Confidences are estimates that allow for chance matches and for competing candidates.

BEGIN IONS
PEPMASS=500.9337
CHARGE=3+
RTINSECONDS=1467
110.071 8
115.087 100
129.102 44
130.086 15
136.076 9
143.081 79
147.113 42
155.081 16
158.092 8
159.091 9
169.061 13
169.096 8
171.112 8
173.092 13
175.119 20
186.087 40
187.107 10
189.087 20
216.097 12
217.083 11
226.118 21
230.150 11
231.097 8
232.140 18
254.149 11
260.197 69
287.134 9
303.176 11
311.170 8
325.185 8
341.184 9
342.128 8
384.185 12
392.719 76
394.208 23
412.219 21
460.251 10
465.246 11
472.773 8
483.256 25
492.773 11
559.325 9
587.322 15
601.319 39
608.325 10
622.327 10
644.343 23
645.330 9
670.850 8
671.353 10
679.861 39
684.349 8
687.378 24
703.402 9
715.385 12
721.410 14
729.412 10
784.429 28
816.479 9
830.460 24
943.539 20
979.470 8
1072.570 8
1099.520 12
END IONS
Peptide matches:
#1 AAANTELTKPEDIK (99%)
PTMs: none | Chemical formula: C64H109N17O24 | Calculated monoisotopic mass: 1499.7831 Da | Precursor mass error: -2.6 ppm | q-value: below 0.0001 | Protein match: Amino acid ABC transporter substrate-binding protein, PAAT family (Pden_0716, A1AZY4) | Protein positions: 127-140 | Measured neutral mass: 1499.779 Da | Order not shown by the fragments: T5-E6, P10-D12
Interpreted peaks: 115.087 is a2 | 129.102 is y1-H2O | 130.086 is y1-NH3 | 143.081 is b2 | 147.113 is y1 | 158.092 is internal AN-CO | 186.087 is internal AN | 216.097 is internal NT | 230.150 is internal TK | 231.097 is internal TE | 260.197 is y2 | 287.134 is internal ANT | 342.128 is internal PED | 587.322 is y10^2+ | 601.319 is y5 | 644.343 is y11^2+ | 670.850 is y12-H2O^2+ | 671.353 is y12-NH3^2+ | 679.861 is y12^2+ | 715.385 is y13^2+ | 729.412 is y6 | 830.460 is y7 | 943.539 is y8

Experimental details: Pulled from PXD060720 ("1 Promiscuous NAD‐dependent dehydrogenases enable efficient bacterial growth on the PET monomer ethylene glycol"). Origin (species): Paracoccus denitrificans SD1. Experimental condition: material: cells. Proteins were digested with trypsin. Mass spectrometer: Orbitrap Exploris 480. Fragmentation method: HCD.